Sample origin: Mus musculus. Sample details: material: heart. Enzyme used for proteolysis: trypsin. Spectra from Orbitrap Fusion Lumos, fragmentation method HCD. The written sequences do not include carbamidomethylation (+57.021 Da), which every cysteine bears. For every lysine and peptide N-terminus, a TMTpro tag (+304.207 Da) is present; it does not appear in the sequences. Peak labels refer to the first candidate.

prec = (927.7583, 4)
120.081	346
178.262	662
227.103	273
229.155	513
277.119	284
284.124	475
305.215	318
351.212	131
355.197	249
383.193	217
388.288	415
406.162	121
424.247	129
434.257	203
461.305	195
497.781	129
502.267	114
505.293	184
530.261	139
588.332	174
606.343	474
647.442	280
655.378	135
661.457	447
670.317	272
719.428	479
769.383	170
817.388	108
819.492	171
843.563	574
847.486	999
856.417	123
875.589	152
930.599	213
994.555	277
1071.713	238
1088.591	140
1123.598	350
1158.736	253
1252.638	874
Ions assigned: 229.155 is y2; 661.457 is y3; 875.589 is y5; 1071.713 is y7; 1158.736 is y8; 434.257 is b1; 505.293 is b2; 606.343 is b3; 719.428 is b4; 847.486 is b5; 994.555 is b6; 1123.598 is b7; 1252.638 is b8; 588.332 is b3-H2O; 819.492 is a5; 227.103 is internal EP; 277.119 is internal FE; 284.124 is internal PEG; 383.193 is internal PEGV; 406.162 is internal FEE; 530.261 is internal PEGVF; 647.442 is internal TIK; 843.563 is internal PVTIK; 120.081 is immonium F; 305.215 is tag ion
Candidates, best first:
  EATLQFEEPEGVFPGASSAAQVSPVTIKPL	very likely, 90%
Modified residues: only the fixed ones
Chemical formula: C156[13C]14H269N35[15N]4O52
Precursor mass error: +2.3 ppm
Matched intensity: 73%
Bonds covered: 13 of 29
From protein: Titin (Ttn, A2ASS6)
Protein positions: 3848-3877
Species: Mus musculus
Observed mass: 3707.004 Da
Specificity: one end was not made by the enzyme
Stretches of unproven order: P9-V22, P24-V25, T26-I27, P29-L30